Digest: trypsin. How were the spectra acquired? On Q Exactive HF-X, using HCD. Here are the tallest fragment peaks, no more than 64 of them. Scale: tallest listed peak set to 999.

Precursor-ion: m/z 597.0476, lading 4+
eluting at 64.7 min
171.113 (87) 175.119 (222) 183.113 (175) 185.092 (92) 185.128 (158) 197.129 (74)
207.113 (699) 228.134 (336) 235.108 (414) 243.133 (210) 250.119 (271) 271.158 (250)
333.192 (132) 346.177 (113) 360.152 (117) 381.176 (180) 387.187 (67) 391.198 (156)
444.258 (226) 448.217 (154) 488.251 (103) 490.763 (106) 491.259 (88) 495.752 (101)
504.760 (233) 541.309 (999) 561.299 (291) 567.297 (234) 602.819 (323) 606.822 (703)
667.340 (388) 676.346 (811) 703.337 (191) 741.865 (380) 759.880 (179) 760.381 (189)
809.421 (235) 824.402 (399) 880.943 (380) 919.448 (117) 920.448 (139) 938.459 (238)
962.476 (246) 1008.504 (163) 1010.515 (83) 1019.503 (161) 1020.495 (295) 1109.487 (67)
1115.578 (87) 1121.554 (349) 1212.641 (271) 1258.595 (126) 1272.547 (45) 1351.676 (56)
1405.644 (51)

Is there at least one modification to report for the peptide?
No, none.

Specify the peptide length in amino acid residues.
Its length is 19 residues.

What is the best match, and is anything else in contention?
YALNYLELFHTTTEQEKER (prob. 99%)

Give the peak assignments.
175.12 y1; 207.11 a2; 235.11 b2; 387.19 EKE internal; 391.20 LNY internal; 561.30 y4; 703.34 y11 2+; 759.88 y12 2+; 760.38 y12 2+ isotope; 824.40 y13 2+; 880.94 y14 2+; 919.45 y7; 962.48 y15 2+; 1019.50 y16 2+; 1020.50 y8; 1258.60 y10
Likely co-fragmented peptide: LEEERHTLITEMVALNPDFKPPADYKPPATR, charge 6, m/z 597.31; its peaks: 243.13 b2; 444.26 y4; 541.31 y5; 1008.50 b8; 1115.58 y10; 1212.64 y11; 1351.68 b11